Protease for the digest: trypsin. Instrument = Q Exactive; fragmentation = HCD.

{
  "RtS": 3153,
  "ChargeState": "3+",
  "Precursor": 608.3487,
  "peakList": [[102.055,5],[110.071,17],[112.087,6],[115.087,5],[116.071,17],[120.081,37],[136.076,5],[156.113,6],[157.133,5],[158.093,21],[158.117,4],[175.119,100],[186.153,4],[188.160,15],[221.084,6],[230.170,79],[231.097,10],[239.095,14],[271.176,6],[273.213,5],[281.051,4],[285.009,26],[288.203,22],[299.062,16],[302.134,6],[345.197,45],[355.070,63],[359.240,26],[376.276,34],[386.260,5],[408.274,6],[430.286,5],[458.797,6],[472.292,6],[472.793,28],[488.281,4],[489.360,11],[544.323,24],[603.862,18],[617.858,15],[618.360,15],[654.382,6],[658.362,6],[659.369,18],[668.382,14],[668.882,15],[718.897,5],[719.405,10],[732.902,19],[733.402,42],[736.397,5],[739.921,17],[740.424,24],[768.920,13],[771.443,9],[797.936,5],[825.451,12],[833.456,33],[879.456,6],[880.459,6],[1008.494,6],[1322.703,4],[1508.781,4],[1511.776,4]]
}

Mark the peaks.
175.119 → y(1)
230.170 → tag ion
345.197 → b(1)
120.081 → F immonium
472.793 → b(4)²⁺
359.240 → y(3)
544.323 → b(5)²⁺
740.424 → y(10)²⁺+i
288.203 → y(2)
158.093 → y(1)-NH3
732.902 → b(8)²⁺
659.369 → b(7)-H2O²⁺
739.921 → y(10)²⁺
618.360 → b(6)²⁺+i
668.882 → b(7)²⁺+i
617.858 → b(6)²⁺
668.382 → b(7)²⁺
231.097 → int. TE
880.459 → y(7)+i
1008.494 → y(8)
879.456 → y(7)
112.087 → R-NH3 immonium
408.274 → b(3)²⁺
271.176 → y(2)-NH3
302.134 → int. TEA
736.397 → y(6)
102.055 → E immonium
430.286 → a(2)
488.281 → y(4)

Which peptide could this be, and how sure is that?
(tmt)-DLK(tmt)EE(me)FTEALR (prob. 0.90)

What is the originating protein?
Tripeptidyl-peptidase 2 (Tpp2, Q64514), residues 1029 to 1039.

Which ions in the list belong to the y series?
y1, y2, y3, y4, y6, y7, y8 and y10.

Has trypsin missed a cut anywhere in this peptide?
1 missed: after K3.

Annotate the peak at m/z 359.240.
m/z 359.240 is y(3): the last 3 residues (ALR), charge 1+.